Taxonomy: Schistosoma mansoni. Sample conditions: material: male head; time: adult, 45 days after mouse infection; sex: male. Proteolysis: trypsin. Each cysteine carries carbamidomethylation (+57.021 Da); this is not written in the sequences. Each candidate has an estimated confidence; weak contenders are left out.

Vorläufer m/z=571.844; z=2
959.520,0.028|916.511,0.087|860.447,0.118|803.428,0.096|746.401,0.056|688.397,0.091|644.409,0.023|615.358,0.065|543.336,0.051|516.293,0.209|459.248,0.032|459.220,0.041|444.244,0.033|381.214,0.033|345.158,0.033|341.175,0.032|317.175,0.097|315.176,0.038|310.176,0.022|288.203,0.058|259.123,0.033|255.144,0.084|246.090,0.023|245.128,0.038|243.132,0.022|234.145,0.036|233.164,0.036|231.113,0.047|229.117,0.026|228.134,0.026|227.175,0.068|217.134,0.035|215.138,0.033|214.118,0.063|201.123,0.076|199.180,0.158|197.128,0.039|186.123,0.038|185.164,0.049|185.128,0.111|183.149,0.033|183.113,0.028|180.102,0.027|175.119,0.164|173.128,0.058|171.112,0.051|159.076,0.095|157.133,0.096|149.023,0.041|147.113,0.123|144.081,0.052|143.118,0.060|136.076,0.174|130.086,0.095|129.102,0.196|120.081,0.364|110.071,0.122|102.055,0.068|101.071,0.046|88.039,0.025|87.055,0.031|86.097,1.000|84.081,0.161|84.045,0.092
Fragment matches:
m/z 84.045: E-H2O immonium
m/z 86.097: L/I immonium
m/z 88.039: D immonium
m/z 102.055: E immonium
m/z 175.119: y1
m/z 199.180: a2
m/z 227.175: b2
m/z 288.203: y2
m/z 688.397: y6
m/z 803.428: y7
m/z 916.511: y8
Ranked matches:
1) LLIDSALELR, firm, 99%
Modifications: none; Intensity explained: 35%; Cleavages seen: 5 of 9; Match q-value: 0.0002; Source protein: Putative aspartyl-tRNA synthetase (A0A3Q0KSJ5); Position in protein: 409-418; Organism: Schistosoma mansoni; Residues the ladder does not order: S5-E8